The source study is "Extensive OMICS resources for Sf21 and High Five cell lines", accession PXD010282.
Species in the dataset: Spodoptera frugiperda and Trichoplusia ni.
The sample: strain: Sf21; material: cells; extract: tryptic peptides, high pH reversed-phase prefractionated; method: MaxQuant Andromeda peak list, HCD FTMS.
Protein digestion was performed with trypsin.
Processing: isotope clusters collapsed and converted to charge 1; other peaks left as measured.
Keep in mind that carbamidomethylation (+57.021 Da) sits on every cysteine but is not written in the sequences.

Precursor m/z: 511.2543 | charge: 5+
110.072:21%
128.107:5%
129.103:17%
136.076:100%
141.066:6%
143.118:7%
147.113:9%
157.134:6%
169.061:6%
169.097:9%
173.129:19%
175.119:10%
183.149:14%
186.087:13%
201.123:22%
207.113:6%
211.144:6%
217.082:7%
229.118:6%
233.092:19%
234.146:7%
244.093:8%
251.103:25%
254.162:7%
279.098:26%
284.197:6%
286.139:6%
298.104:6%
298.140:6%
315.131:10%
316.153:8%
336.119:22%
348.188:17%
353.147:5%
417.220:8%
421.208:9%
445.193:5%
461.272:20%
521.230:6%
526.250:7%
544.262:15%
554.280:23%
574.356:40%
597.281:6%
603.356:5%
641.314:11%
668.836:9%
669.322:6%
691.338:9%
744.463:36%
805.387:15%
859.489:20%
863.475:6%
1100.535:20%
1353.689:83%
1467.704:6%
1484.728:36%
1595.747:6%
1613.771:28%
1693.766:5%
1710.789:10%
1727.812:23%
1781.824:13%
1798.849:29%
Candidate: VTDLDPLANEMPRPPTNHHNQR 0.99
Molecular formula: C107H170N36O35S
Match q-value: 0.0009
Observed mass: 2551.235 Da
Order not shown by the fragments: V1-T2, L4-D5, P12-R13, P14-T16, N20-Q21
Marked peaks: 110.07 [imm(H)]; 173.13 [a2]; 175.12 [y1]; 183.15 [internal-PL-CO]; 186.09 [internal-AN]; 201.12 [b2]; 211.14 [internal-PL]; 217.08 [internal-TD]; 229.12 [internal-DL]; 244.09 [internal-NE]; 254.16 [internal-PR]; 298.14 [b3-H2O]; 315.13 [internal-ANE]; 316.15 [b3]; 417.22 [y3]; 445.19 [internal-TDLD]; 526.25 [b5-H2O]; 544.26 [b5]; 554.28 [y4]; 641.31 [b6]; 668.84 [y11-NH3++]; 691.34 [y5]; 805.39 [y6]; 1100.54 [y9]; 1353.69 [y11]; 1467.70 [y12-NH3]; 1484.73 [y12]; 1595.75 [y13-H2O]; 1613.77 [y13]; 1710.79 [y14-NH3]; 1727.81 [y14]; 1781.82 [y15-NH3]; 1798.85 [y15]